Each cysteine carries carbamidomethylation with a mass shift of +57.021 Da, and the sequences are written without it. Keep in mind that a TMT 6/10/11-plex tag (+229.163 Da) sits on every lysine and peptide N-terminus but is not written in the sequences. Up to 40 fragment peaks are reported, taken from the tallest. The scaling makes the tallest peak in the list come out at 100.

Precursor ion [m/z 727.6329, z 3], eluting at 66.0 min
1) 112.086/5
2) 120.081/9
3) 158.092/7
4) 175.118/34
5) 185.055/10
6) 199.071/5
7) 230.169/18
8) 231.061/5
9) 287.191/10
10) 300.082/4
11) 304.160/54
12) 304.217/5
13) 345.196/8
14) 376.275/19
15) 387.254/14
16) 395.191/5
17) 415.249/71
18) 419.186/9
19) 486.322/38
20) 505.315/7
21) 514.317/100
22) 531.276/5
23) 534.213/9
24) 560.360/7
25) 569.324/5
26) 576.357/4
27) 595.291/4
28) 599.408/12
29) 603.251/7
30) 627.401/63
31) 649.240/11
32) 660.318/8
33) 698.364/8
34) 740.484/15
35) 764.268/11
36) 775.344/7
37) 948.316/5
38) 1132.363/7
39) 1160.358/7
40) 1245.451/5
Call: GQVIIIS(+79.97)DS(+79.97)DDDDDER, 99%
Molecular formula: C79[13C]4H136N21[15N]O42P2 | Intensity explained: 77% | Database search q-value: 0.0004 | Species: Homo sapiens
Labelled peaks:
1) 112.086/5 = imm R-NH3
2) 120.081/9 = unassigned
3) 158.092/7 = y1-NH3
4) 175.118/34 = y1
5) 185.055/10 = unassigned
6) 199.071/5 = unassigned
7) 230.169/18 = whole tag
8) 231.061/5 = internal DD
9) 287.191/10 = b1
10) 300.082/4 = unassigned
11) 304.160/54 = y2
12) 304.217/5 = unassigned
13) 345.196/8 = unassigned
14) 376.275/19 = unassigned
15) 387.254/14 = a2
16) 395.191/5 = unassigned
17) 415.249/71 = b2
18) 419.186/9 = y3
19) 486.322/38 = a3
20) 505.315/7 = unassigned
21) 514.317/100 = b3
22) 531.276/5 = unassigned
23) 534.213/9 = y4
24) 560.360/7 = unassigned
25) 569.324/5 = unassigned
26) 576.357/4 = unassigned
27) 595.291/4 = unassigned
28) 599.408/12 = a4
29) 603.251/7 = unassigned
30) 627.401/63 = b4
31) 649.240/11 = y5
32) 660.318/8 = unassigned
33) 698.364/8 = unassigned
34) 740.484/15 = b5
35) 764.268/11 = y6
36) 775.344/7 = unassigned
37) 948.316/5 = y8-H3PO4
38) 1132.363/7 = unassigned
39) 1160.358/7 = unassigned
40) 1245.451/5 = unassigned

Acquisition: Biological source: Homo sapiens. Experimental condition: material: biliary tract cancer cells; strain: KKU-100; time: 15 min; extract: Fe(III)-IMAC phosphopeptide enrichment. Proteins were digested with trypsin. The measurements were made on Q Exactive.